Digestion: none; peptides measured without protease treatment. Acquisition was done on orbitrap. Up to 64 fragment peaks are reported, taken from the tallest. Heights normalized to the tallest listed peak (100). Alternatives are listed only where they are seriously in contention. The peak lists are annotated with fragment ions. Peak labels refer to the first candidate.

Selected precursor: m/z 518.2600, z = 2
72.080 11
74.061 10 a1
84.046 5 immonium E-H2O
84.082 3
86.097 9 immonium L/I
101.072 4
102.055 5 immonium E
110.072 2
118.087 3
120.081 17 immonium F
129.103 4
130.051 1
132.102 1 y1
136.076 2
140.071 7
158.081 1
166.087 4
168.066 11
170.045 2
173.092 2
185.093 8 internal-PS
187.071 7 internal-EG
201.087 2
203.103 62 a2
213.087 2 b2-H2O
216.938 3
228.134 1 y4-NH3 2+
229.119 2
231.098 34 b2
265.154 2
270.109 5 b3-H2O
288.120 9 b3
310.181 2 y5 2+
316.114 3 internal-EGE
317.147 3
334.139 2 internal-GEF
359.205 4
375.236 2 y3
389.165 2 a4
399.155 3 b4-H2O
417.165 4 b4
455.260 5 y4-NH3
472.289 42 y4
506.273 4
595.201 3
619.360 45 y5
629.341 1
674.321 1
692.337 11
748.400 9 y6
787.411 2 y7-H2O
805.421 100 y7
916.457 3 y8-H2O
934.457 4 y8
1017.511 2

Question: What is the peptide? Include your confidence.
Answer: TEGEFPSRI
Estimated confidence: 0.99